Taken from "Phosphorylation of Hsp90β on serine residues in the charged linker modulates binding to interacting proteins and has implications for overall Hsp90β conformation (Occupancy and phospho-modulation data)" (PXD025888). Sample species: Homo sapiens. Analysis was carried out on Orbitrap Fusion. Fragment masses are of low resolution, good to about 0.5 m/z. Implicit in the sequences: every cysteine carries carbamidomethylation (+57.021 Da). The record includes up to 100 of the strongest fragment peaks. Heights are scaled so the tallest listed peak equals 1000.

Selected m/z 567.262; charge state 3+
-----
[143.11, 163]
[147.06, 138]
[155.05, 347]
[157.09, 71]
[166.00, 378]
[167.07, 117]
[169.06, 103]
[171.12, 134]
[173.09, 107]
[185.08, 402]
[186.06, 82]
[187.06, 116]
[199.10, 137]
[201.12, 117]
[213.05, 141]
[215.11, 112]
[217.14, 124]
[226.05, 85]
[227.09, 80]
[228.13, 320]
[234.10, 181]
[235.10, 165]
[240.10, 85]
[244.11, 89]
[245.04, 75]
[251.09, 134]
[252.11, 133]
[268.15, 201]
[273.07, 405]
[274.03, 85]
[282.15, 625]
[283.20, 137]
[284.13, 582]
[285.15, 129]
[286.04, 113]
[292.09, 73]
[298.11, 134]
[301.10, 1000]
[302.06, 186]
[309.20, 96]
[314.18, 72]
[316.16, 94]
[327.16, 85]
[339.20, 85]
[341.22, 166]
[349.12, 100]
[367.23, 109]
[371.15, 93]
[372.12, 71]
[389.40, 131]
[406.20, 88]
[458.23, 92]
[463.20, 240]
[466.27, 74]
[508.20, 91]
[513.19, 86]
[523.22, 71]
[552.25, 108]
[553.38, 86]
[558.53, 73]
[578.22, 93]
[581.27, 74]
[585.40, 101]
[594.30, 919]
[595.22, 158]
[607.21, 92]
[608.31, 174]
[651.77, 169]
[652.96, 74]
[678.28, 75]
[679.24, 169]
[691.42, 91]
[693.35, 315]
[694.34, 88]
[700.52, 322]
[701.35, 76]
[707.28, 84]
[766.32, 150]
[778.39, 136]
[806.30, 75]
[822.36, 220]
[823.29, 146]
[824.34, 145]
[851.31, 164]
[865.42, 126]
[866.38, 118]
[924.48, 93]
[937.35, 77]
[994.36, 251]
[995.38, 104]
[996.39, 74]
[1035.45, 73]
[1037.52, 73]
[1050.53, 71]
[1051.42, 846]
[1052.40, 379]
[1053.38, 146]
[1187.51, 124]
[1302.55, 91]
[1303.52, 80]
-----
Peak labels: y1 at 185.08, y2 at 316.16, y3 at 463.20, y4 at 594.30, y5 at 693.35, y6 at 822.36, y7 at 937.35, y8 at 994.36, y9 at 1051.42, y10 at 1187.51, y11 at 1302.55, y11(2+) at 651.77, y12(2+) at 700.52, b2 at 301.10, b4 at 513.19, a2 at 273.07, a6 at 678.28, y2-18 or y4(2+) at 298.11, y4 M+1 at 595.22, y5 M+1 at 694.34, y6 M+1 at 823.29, y8 M+1 at 995.38, y9 M+1 at 1052.40, y11 M+1 at 1303.52
Likeliest peptide: YHPDK(+8.01)GGDEVMFMR(+10.01)
Estimated probability: 0.99
PTMs: a heavy SILAC label on K5 and a heavy SILAC label on R14
Monoisotopic mass: 1698.7613 Da
Share of listed intensity explained: 40%
Bonds covered: 12 of 13
Taxon: Homo sapiens
Neutral mass: 1698.764 Da